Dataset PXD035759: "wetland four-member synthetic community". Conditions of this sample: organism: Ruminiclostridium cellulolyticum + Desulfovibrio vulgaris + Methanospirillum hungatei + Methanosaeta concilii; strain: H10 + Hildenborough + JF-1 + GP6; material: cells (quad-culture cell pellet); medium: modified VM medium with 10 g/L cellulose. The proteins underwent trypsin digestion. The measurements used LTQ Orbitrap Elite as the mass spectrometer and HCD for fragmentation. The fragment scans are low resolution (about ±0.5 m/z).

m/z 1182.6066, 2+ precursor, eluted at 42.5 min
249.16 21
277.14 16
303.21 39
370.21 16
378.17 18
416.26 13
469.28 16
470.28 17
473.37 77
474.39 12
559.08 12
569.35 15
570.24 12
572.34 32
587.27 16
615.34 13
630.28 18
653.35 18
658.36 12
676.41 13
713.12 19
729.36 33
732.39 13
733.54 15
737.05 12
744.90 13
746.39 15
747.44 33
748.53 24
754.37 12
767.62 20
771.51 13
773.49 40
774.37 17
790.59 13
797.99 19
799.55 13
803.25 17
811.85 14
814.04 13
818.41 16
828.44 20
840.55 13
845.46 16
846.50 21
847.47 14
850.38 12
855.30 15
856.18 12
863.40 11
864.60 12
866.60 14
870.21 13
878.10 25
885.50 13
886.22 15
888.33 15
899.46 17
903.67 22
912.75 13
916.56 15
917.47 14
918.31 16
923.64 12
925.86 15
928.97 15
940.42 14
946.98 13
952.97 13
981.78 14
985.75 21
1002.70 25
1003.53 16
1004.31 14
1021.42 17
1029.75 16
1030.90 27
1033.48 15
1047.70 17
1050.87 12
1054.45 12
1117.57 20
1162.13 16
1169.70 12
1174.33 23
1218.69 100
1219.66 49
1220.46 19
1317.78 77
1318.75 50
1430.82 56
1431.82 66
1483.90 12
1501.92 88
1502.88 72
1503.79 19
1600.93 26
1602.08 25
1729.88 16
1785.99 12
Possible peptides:
* LYTSNGGAVALVTDNDSNVGIGVK	high, 99%
Mods: none | Mass error: +0.8 ppm | Share of listed intensity explained: 49% | Source protein: Peptidase S74 domain-containing protein (Ccel_1519, B8I245) | Protein positions: 1205-1228 | Order taken from the database: L1-Y2, S4-N5, G6-A8, N15-D16, S17-N18, G22-K24
Marked peaks:
ion	m/z
y3	303.21
y4	416.26
y5	473.37
y6	572.34
y8	773.49
y10	1002.70
y11	1117.57
y12	1218.69
y13	1317.78
y14	1430.82
y15	1501.92
y16	1600.93
y19	1785.99
b2	277.14
b3	378.17
b9	863.40
b11	1047.70
b7-NH3	676.41
b8-H2O	746.39
b8-NH3	747.44
b9-H2O	845.46
b9-NH3	846.50
b10-H2O	916.56
a2	249.16
y5 iso1	474.39
y8 iso1	774.37
b9-NH3 iso1	847.47
y10 iso1	1003.53
y12 iso1	1219.66
y13 iso1	1318.75
y15 iso1	1502.88
y16 iso1	1602.08